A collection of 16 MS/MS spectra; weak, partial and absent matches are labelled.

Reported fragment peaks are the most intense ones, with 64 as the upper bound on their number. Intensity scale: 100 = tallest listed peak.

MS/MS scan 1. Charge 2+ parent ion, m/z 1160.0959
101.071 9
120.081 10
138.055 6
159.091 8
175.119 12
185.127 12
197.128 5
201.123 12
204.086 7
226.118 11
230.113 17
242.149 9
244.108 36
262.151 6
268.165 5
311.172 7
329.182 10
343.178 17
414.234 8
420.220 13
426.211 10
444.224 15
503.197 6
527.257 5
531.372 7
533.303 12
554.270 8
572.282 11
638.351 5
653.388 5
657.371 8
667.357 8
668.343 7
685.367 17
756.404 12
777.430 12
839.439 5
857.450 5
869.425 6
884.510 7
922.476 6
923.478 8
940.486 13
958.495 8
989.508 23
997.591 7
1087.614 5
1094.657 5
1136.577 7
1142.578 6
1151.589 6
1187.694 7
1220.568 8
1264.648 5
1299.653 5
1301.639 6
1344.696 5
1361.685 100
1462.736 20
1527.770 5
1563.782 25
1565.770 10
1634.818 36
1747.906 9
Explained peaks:
- 175.12: y1
- 262.15: y2
- 420.22: y4
- 533.30: y5
- 777.43: y7
- 989.51: y9
- 1136.58: y10
- 1361.69: y12
- 1462.74: y13
- 1563.78: y14
- 1634.82: y15
- 1747.91: y16
- 244.11: b2
- 343.18: b3
- 444.22: b4
- 572.28: b5
- 685.37: b6
- 756.40: b7
- 857.45: b8
- 958.50: b9
- 426.21: b4-H2O
- 554.27: b5-H2O
- 667.36: b6-H2O
- 668.34: b6-NH3
- 839.44: b8-H2O
- 940.49: b9-H2O
- 657.37: a6
- 1151.59: precursor-NH3 2+
- 185.13: IA internal
- 201.12: VT internal
- 226.12: PQ internal
- 230.11: TQ internal
- 242.15: QI internal
- 311.17: VTQ-H2O internal
- 329.18: VTQ internal
- 414.23: TQIA internal
- 101.07: immonium Q
- 120.08: immonium F
- 159.09: immonium W
Peptide: GWVTQIATTPQFPDMILSASR (almost certain)
Precursor mass error: +1.9 ppm
Taxon: Homo sapiens
Measured neutral mass: 2318.177 Da

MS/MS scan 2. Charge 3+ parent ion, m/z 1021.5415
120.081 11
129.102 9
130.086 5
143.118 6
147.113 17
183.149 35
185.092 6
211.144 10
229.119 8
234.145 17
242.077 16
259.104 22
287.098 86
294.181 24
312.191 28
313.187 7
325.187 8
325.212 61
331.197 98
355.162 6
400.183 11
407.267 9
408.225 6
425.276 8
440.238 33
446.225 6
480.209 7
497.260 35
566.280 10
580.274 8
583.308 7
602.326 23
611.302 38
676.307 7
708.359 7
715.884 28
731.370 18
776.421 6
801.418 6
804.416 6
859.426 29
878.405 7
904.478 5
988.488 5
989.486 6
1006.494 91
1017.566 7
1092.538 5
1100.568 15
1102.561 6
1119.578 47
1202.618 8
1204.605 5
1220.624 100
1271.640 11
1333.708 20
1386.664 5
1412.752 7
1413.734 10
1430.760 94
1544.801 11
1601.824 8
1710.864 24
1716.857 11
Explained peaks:
- 147.11: y1
- 234.15: y2
- 331.20: y3
- 446.23: y4
- 602.33: y5
- 731.37: y6
- 859.43: y7
- 1006.49: y8
- 1119.58: y9
- 1220.62: y10
- 1333.71: y11
- 1430.76: y12
- 715.88: y12 2+
- 1544.80: y13
- 1601.82: y14
- 801.42: y14 2+
- 129.10: y1-H2O
- 130.09: y1-NH3
- 313.19: y3-H2O
- 988.49: y8-H2O
- 1102.56: y9-NH3
- 1202.62: y10-H2O
- 1412.75: y12-H2O
- 1413.73: y12-NH3
- 183.15: PI-CO internal
- 185.09: PS internal
- 211.14: PI internal
- 294.18: PIT-H2O internal
- 312.19: PIT internal
- 325.19: NPI internal
- 425.28: PITI internal
- 120.08: immonium F
- 989.49: y8-H2O 13C
Peptide: HGTVKAENGKLVINGNPITIFQERDPSK (highly likely)
Precursor mass error: -9.2 ppm
Taxon: Homo sapiens
Measured neutral mass: 3061.603 Da

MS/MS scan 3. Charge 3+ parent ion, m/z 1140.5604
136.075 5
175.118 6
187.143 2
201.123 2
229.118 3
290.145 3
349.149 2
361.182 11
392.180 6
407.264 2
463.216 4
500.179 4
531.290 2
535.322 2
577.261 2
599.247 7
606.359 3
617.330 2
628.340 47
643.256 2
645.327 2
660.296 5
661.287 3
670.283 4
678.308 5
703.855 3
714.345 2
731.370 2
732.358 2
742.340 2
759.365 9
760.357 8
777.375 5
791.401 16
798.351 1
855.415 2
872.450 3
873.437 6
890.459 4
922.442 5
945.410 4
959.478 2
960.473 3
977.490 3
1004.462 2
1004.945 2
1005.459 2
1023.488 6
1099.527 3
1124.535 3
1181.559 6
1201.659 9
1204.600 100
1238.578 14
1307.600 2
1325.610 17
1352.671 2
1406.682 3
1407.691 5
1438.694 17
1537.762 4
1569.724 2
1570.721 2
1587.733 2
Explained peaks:
- 175.12: y1
- 290.15: y2
- 361.18: y3
- 531.29: y5
- 628.34: y6
- 791.40: y7
- 922.44: y8
- 1023.49: y9
- 1124.54: y10
- 1181.56: y11
- 1238.58: y12
- 1325.61: y13
- 1438.69: y14
- 1537.76: y15
- 1307.60: y13-H2O
- 1099.53: y21-NH3 2+
- 349.15: YAN internal
- 392.18: DLY internal
- 463.22: DLYA internal
- 136.08: immonium Y
Peptide: [+43.0058]-M[+15.9949]KC[+57.0215]DVDIRKDLYANTVLSGGTTMYPGIADR (highly likely)
Precursor mass error: +8.0 ppm
Measured neutral mass: 3418.659 Da

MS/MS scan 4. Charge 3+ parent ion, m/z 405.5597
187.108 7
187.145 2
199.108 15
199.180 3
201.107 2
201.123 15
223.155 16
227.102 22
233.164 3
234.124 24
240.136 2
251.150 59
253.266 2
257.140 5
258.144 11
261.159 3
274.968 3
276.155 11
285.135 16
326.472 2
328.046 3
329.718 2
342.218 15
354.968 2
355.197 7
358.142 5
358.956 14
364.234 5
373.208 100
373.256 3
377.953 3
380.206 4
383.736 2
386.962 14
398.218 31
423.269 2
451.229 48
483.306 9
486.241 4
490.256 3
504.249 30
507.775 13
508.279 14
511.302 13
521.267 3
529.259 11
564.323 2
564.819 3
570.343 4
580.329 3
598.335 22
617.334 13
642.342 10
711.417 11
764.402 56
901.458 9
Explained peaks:
- 276.16: y2
- 373.21: y3
- 187.11: y3 2+
- 504.25: y4
- 617.33: y5
- 764.40: y6
- 901.46: y7
- 451.23: y7 2+
- 507.78: y8 2+
- 564.32: y9 2+
- 201.12: b2
- 598.34: b5
- 711.42: b6
- 258.14: y2-H2O
- 355.20: y3-H2O
- 486.24: y4-H2O
- 580.33: b5-H2O
- 570.34: a5
- 199.11: PE-CO internal
- 223.16: LH-CO internal
- 227.10: PE internal
- 233.16: FI-CO internal
- 251.15: LH internal
- 257.14: HF-CO internal
- 261.16: FI internal
- 285.14: HF internal
- 358.14: MPE internal
- 364.23: LLH internal
- 398.22: LHF internal
- 511.30: LLHF internal
- 529.26: HFIM internal
- 508.28: y8 2+ 13C
Peptide: SLLHFIMPEK (almost certain)
Precursor mass error: +3.6 ppm
Measured neutral mass: 1213.657 Da

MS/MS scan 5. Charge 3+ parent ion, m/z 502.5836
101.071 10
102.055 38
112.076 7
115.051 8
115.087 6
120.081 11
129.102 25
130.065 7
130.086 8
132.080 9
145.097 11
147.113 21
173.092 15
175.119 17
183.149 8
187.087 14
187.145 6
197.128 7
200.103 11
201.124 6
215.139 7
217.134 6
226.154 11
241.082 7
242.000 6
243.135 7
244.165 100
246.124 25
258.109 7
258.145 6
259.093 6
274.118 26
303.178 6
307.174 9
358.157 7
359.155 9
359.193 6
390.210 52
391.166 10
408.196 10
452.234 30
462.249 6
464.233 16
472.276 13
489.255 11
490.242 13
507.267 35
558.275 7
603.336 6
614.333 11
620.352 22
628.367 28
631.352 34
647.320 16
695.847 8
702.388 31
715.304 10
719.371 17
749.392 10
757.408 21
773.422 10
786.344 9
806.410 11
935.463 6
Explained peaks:
- 175.12: y1
- 303.18: y2
- 390.21: y3
- 631.35: y5
- 702.39: y6
- 773.42: y7
- 274.12: b2
- 307.17: y5-H2O 2+
- 715.30: b7-H2O
- 786.34: b8-H2O
- 246.12: a2
- 258.11: AAD internal
- 359.16: TAAD internal
- 101.07: immonium Q
Peptide: SWTAADTAAQISQR (almost certain)
Precursor mass error: +1.3 ppm
Measured neutral mass: 1504.729 Da

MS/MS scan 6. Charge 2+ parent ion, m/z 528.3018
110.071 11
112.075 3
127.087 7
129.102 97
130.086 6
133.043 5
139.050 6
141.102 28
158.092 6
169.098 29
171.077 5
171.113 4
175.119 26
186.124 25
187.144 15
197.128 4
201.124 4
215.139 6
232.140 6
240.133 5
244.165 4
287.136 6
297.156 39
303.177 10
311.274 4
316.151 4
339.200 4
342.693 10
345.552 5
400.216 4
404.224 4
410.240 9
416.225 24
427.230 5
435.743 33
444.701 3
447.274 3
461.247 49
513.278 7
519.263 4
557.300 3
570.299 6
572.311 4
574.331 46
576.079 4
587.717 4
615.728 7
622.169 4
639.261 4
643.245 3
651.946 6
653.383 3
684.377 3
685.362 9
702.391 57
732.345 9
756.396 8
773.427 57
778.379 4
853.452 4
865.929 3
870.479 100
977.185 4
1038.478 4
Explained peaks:
- 175.12: y1
- 303.18: y2
- 404.22: y3
- 461.25: y4
- 574.33: y5
- 702.39: y6
- 773.43: y7
- 870.48: y8
- 435.74: y8 2+
- 186.12: b2
- 158.09: y1-NH3
- 557.30: y5-NH3
- 684.38: y6-H2O
- 685.36: y6-NH3
- 342.69: y6-H2O 2+
- 756.40: y7-NH3
- 853.45: y8-NH3
- 427.23: y8-NH3 2+
- 169.10: b2-NH3
- 171.11: LG internal
- 287.14: GTQ internal
- 297.16: PAQ internal
- 400.22: QLGT internal
- 410.24: PAQL internal
Peptide: GKPAQLGTQR (almost certain)
Precursor mass error: +0.7 ppm
Taxon: Homo sapiens
Measured neutral mass: 1054.589 Da

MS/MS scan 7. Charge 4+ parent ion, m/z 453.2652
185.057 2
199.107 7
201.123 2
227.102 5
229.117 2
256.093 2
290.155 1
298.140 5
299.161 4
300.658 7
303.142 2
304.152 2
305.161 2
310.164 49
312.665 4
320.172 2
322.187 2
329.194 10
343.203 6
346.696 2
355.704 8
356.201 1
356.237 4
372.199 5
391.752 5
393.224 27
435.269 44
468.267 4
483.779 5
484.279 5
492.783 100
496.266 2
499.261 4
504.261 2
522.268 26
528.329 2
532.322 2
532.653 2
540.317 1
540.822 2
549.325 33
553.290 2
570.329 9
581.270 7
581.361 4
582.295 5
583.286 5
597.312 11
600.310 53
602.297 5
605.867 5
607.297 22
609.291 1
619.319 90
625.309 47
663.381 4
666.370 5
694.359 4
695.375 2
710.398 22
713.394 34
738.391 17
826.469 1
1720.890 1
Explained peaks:
- 329.19: y3
- 356.24: y6 2+
- 391.75: y7 2+
- 435.27: y8 2+
- 492.78: y9 2+
- 549.33: y10 2+
- 605.87: y11 2+
- 532.32: y14 3+
- 570.33: y15 3+
- 372.20: b3
- 600.31: b5
- 300.66: b5 2+
- 713.39: b6
- 663.38: b12 2+
- 468.27: y4-NH3
- 483.78: y9-H2O 2+
- 540.32: y10-H2O 2+
- 582.30: b5-H2O
- 583.29: b5-NH3
- 201.12: ID-CO internal
- 229.12: ID internal
- 499.26: NRID internal
- 484.28: y9-H2O 2+ 13C
- 532.65: y14 3+ 13C
Peptide: TNRIDILDSALLRPGR (almost certain)
Precursor mass error: +5.3 ppm
Taxon: Homo sapiens
Measured neutral mass: 1809.032 Da

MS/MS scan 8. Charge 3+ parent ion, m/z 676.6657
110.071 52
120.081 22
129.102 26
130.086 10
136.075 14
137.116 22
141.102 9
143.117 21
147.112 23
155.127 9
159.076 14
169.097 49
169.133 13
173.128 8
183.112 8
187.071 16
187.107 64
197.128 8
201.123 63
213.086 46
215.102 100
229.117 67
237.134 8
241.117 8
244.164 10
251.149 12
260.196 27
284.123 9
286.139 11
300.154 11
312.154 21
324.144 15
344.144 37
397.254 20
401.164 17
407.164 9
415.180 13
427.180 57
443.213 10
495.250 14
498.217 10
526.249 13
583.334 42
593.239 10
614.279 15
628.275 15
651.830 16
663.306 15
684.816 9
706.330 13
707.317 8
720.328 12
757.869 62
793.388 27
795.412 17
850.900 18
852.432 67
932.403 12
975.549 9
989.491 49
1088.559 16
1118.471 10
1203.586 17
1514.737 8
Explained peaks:
- 147.11: y1
- 260.20: y2
- 397.25: y3
- 583.33: y4
- 795.41: y6
- 852.43: y7
- 989.49: y8
- 495.25: y8 2+
- 1088.56: y9
- 1203.59: y10
- 651.83: y11 2+
- 1514.74: y13
- 757.87: y13 2+
- 793.39: y14 2+
- 850.90: y15 2+
- 215.10: b2
- 443.21: b4
- 129.10: y1-H2O
- 130.09: y1-NH3
- 187.11: a2
- 141.10: AP-CO internal
- 159.08: DA-CO internal
- 169.10: AP internal
- 187.07: DA internal
- 201.12: DI-CO internal
- 213.09: PD internal
- 229.12: DI internal
- 237.13: VH internal
- 251.15: HL internal
- 284.12: DAP internal
- 300.15: IDA internal
- 312.15: PDV internal
- 324.14: WH internal
- 344.14: DID internal
- 407.16: HGPD internal
- 415.18: DIDA internal
- 427.18: PDVD internal
- 526.25: PDVDV internal
- 663.31: PDVDVH internal
- 110.07: immonium H
Peptide: VDIDAPDVDVHGPDWHLK (more likely than not) / VDIN[+0.9840]APDVDVHGPDWHLK (less likely)
Measured neutral mass: 2026.975 Da

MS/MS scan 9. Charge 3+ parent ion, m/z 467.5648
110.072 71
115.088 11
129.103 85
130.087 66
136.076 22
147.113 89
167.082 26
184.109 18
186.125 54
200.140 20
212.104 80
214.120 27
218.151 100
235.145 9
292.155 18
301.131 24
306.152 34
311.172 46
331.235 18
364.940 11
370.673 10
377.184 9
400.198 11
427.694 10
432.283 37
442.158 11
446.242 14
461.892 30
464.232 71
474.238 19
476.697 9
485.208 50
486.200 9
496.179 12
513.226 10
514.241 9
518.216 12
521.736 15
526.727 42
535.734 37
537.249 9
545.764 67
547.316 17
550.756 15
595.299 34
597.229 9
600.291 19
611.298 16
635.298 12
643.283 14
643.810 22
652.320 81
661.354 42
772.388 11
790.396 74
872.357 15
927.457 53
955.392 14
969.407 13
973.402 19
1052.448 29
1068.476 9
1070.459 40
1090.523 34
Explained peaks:
- 147.11: y1
- 218.15: y2
- 331.24: y3
- 432.28: y4
- 547.32: y5
- 661.35: y6
- 790.40: y7
- 927.46: y8
- 464.23: y8 2+
- 1090.52: y9
- 545.76: y9 2+
- 595.30: y10 2+
- 652.32: y11 2+
- 212.10: b2
- 311.17: b3
- 474.24: b4
- 611.30: b5
- 306.15: b5 2+
- 370.67: b6 2+
- 427.69: b7 2+
- 969.41: b8
- 485.21: b8 2+
- 1070.46: b9
- 535.73: b9 2+
- 129.10: y1-H2O
- 130.09: y1-NH3
- 200.14: y2-H2O
- 772.39: y7-H2O
- 537.25: y9-NH3 2+
- 643.81: y11-NH3 2+
- 476.70: b8-NH3 2+
- 1052.45: b9-H2O
- 526.73: b9-H2O 2+
- 184.11: a2
- 446.24: a4
- 461.89: precursor-NH3 3+
- 186.13: NV-CO internal
- 214.12: NV internal
- 301.13: YH internal
- 377.18: NVY internal
- 400.20: VYH internal
- 496.18: HEND internal
- 514.24: NVYH internal
- 110.07: immonium H
- 136.08: immonium Y
Peptide: PNVYHENDTIAK (almost certain)
Precursor mass error: -0.4 ppm
Taxon: Homo sapiens
Measured neutral mass: 1399.673 Da

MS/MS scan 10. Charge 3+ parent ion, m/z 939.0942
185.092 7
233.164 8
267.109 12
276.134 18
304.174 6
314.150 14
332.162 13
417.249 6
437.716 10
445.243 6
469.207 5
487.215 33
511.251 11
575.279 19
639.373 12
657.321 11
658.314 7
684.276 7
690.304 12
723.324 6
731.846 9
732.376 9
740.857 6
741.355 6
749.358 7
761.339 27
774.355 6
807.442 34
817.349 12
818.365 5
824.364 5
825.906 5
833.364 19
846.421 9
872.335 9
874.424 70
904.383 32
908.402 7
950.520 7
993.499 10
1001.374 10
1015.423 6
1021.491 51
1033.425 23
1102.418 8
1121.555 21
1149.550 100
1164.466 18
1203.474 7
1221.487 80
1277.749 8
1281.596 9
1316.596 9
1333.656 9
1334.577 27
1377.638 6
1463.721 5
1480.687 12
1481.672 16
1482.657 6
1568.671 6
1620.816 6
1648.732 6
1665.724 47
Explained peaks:
- 487.22: y4
- 657.32: y6
- 817.35: y7
- 904.38: y8
- 1033.43: y9
- 1164.47: y10
- 1221.49: y11
- 1334.58: y12
- 1568.67: y14
- 1665.72: y15
- 833.36: y15 2+
- 304.17: b2
- 690.30: b5
- 761.34: b6
- 874.42: b7
- 437.72: b7 2+
- 1021.49: b8
- 511.25: b8 2+
- 1149.55: b9
- 575.28: b9 2+
- 740.86: b12 2+
- 825.91: b14 2+
- 469.21: y4-H2O
- 1015.42: y9-H2O
- 1203.47: y11-H2O
- 824.36: y15-H2O 2+
- 658.31: b11-H2O 2+
- 731.85: b12-H2O 2+
- 993.50: a8
- 1121.56: a9
- 185.09: PS internal
- 267.11: HE internal
- 276.13: FQ internal
- 314.15: PSF-H2O internal
- 332.16: PSF internal
- 445.24: PSFL internal
- 741.36: b12 2+ 13C
Peptide: FRC[+57.0215]PEALFQPSFLGMESC[+57.0215]GIHETT picked at isotope +1 (highly likely)
Measured neutral mass: 2814.261 Da (M+1 peak)

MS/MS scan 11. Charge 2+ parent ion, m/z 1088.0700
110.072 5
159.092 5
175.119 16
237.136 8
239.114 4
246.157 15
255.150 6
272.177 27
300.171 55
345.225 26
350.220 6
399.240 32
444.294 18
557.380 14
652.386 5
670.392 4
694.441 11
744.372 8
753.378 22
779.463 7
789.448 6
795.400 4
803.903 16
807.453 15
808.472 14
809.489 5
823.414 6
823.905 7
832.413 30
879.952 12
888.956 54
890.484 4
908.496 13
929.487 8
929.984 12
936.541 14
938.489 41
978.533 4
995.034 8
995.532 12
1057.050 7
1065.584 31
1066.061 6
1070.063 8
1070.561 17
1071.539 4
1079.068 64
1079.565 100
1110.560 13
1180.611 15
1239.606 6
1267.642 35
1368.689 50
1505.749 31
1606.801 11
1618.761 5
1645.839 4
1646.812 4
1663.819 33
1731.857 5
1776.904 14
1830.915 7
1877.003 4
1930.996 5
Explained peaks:
- 175.12: y1
- 246.16: y2
- 345.23: y3
- 444.29: y4
- 557.38: y5
- 694.44: y6
- 936.54: y8
- 1065.58: y9
- 1180.61: y10
- 1267.64: y11
- 1368.69: y12
- 1505.75: y13
- 753.38: y13 2+
- 1606.80: y14
- 803.90: y14 2+
- 1663.82: y15
- 832.41: y15 2+
- 1776.90: y16
- 888.96: y16 2+
- 938.49: y17 2+
- 995.03: y18 2+
- 300.17: b2
- 399.24: b3
- 670.39: b6
- 807.45: b7
- 908.50: b8
- 995.53: b9
- 1110.56: b10
- 1239.61: b11
- 1618.76: b14
- 1731.86: b15
- 1830.92: b16
- 744.37: y13-H2O 2+
- 823.41: y15-H2O 2+
- 823.91: y15-NH3 2+
- 879.95: y16-H2O 2+
- 929.49: y17-H2O 2+
- 929.98: y17-NH3 2+
- 652.39: b6-H2O
- 789.45: b7-H2O
- 890.48: b8-H2O
- 272.18: a2
- 779.46: a7
- 1079.07: precursor-H2O 2+
- 1079.57: precursor-NH3 2+
- 239.11: TH internal
- 350.22: HLV internal
- 110.07: immonium H
- 159.09: immonium W
Peptide: WLVLGTHTSDEQNHLVVAR (almost certain)
Precursor mass error: +1.0 ppm
Taxon: Homo sapiens
Measured neutral mass: 2174.125 Da

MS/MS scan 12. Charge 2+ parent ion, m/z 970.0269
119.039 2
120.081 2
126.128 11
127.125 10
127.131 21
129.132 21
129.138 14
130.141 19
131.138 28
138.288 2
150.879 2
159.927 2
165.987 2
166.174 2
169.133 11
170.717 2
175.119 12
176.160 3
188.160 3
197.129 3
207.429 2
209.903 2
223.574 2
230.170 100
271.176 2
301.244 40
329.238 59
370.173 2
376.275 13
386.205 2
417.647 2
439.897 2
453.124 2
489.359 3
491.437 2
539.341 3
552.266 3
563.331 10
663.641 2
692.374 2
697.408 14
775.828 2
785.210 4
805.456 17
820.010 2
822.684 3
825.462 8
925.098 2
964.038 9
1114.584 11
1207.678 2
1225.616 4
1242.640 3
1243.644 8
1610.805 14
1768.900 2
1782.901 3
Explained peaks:
- 175.12: y1
- 563.33: y4
- 692.37: y5
- 805.46: y6
- 1114.58: y9
- 1242.64: y10
- 1610.81: y14
- 825.46: b8
- 271.18: y2-NH3
- 1225.62: y10-NH3
- 120.08: immonium F
Peptide: TKVPVGDQPPDIEFQIR (highly likely)
Precursor mass error: +9.4 ppm
Taxon: Homo sapiens
Measured neutral mass: 1938.039 Da

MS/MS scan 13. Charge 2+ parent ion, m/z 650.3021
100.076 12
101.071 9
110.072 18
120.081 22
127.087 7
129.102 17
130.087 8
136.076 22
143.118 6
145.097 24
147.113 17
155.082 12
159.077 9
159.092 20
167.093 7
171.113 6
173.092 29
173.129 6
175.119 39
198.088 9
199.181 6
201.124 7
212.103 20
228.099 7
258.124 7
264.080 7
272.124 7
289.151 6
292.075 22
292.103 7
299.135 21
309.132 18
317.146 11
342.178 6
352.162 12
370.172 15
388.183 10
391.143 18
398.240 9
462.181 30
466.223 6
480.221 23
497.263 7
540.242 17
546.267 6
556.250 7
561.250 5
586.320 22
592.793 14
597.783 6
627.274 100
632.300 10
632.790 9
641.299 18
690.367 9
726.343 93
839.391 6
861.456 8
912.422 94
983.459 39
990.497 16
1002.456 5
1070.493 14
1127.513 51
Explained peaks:
- 175.12: y1
- 540.24: y4
- 627.27: y5
- 726.34: y6
- 912.42: y7
- 983.46: y8
- 1070.49: y9
- 1127.51: y10
- 173.09: b2
- 317.15: b4
- 388.18: b5
- 155.08: b2-H2O
- 212.10: b3-H2O
- 299.14: b4-H2O
- 370.17: b5-H2O
- 556.25: b6-H2O
- 145.10: a2
- 289.15: a4
- 641.30: precursor-H2O 2+
- 159.08: TG internal
- 258.12: AW internal
- 136.08: immonium Y
- 159.09: immonium W
Peptide: ATGSAWVSSYDR (almost certain)
Precursor mass error: +0.4 ppm
Taxon: Homo sapiens
Measured neutral mass: 1298.590 Da

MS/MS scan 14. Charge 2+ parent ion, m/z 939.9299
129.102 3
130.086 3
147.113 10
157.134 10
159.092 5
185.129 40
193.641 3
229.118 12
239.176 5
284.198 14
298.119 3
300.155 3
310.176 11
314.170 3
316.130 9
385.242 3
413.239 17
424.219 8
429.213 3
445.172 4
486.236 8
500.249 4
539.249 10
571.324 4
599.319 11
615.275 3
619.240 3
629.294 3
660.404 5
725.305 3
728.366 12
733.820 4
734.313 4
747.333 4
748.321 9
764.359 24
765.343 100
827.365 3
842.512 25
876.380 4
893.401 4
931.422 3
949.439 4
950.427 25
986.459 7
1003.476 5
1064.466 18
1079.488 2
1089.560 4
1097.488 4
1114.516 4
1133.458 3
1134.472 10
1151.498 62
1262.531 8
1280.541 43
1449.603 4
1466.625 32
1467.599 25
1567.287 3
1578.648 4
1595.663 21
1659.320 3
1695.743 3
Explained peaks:
- 147.11: y1
- 310.18: y2
- 424.22: y3
- 539.25: y4
- 765.34: y6
- 893.40: y7
- 950.43: y8
- 1064.47: y9
- 1151.50: y10
- 1280.54: y11
- 1466.63: y12
- 733.82: y12 2+
- 1595.66: y13
- 185.13: b2
- 284.20: b3
- 413.24: b4
- 599.32: b5
- 728.37: b6
- 986.46: b9
- 1114.52: b10
- 129.10: y1-H2O
- 130.09: y1-NH3
- 747.33: y6-H2O
- 748.32: y6-NH3
- 876.38: y7-NH3
- 1134.47: y10-NH3
- 1262.53: y11-H2O
- 1449.60: y12-NH3
- 725.31: y12-NH3 2+
- 1578.65: y13-NH3
- 1097.49: b10-NH3
- 157.13: a2
- 385.24: a4
- 571.32: a5
- 931.42: precursor-NH3 2+
- 229.12: VE internal
- 298.12: EW-H2O internal
- 300.16: AVE internal
- 316.13: EW internal
- 445.17: EWE internal
- 486.24: AVEW internal
- 619.24: PEN[+0.9840]NY internal
- 159.09: immonium W
Peptide: IAVEWESNGQPEN[+0.9840]NYK (highly likely)
Precursor mass error: +1.1 ppm
Measured neutral mass: 1877.845 Da

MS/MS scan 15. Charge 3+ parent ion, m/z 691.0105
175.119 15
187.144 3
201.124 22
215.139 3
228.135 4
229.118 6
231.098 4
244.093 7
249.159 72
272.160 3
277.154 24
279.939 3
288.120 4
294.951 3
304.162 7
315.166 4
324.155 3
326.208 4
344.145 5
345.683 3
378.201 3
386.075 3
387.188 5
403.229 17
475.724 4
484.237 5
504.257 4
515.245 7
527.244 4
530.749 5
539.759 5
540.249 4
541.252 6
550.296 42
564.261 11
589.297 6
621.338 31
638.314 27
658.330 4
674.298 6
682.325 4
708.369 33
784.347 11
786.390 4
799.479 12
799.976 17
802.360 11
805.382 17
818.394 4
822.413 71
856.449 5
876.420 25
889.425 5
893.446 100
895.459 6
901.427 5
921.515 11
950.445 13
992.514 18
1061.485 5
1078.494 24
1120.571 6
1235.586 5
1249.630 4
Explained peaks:
- 175.12: y1
- 304.16: y2
- 403.23: y3
- 550.30: y4
- 621.34: y5
- 708.37: y6
- 822.41: y7
- 893.45: y8
- 992.51: y9
- 1120.57: y10
- 1235.59: y11
- 277.15: b2
- 378.20: b3
- 564.26: b5
- 540.25: b9 2+
- 682.33: b12 2+
- 345.68: y6-H2O 2+
- 805.38: y7-NH3
- 876.42: y8-NH3
- 889.43: y16-NH3 2+
- 818.39: b7-H2O
- 1061.49: b9-H2O
- 249.16: a2
- 187.14: IT-CO internal
- 201.12: VE-CO internal
- 215.14: IT internal
- 228.14: QV internal
- 229.12: VE internal
- 231.10: ET internal
- 244.09: DQ internal
- 272.16: ITG internal
- 288.12: TGE internal
Peptide: YITGETK[+43.0058]DQVANSAFVER (highly likely) / [+43.0058]-YITGETKDQVANSAFVER (less likely)
Precursor mass error: +3.8 ppm
Taxon: Homo sapiens
Measured neutral mass: 2070.010 Da

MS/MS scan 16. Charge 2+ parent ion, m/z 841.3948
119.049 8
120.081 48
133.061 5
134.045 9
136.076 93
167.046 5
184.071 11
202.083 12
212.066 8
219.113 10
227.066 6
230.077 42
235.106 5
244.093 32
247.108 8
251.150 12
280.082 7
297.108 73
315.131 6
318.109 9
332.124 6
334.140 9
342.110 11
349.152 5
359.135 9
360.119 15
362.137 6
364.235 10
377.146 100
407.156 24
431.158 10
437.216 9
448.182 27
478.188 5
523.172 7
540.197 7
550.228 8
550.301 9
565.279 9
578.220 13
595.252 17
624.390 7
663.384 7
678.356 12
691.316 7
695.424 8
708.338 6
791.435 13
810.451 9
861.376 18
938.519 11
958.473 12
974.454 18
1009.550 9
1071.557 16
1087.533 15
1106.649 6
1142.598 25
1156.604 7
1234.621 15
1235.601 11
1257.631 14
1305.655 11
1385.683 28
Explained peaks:
- 134.05: y1
- 297.11: y2
- 540.20: y4
- 861.38: y7
- 974.45: y8
- 1087.53: y9
- 1234.62: y10
- 1305.66: y11
- 230.08: b2
- 377.15: b3
- 448.18: b4
- 595.25: b5
- 708.34: b6
- 958.47: b8
- 1071.56: b9
- 1142.60: b10
- 1257.63: b11
- 1385.68: b12
- 407.16: y3-H2O
- 523.17: y4-NH3
- 212.07: b2-H2O
- 359.14: b3-H2O
- 360.12: b3-NH3
- 431.16: b4-NH3
- 578.22: b5-NH3
- 691.32: b6-NH3
- 202.08: a2
- 349.15: a3
- 219.11: FA internal
- 244.09: DQ internal
- 251.15: LH internal
- 315.13: ADQ internal
- 334.14: DFA internal
- 364.24: ILH internal
- 437.22: HLAD internal
- 120.08: immonium F
- 136.08: immonium Y
Peptide: NDFAFILHLADQYD (almost certain)
Precursor mass error: -2.0 ppm
Taxon: Homo sapiens
Measured neutral mass: 1680.775 Da

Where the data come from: The sample was taken from Homo sapiens. Fragmentation method: HCD.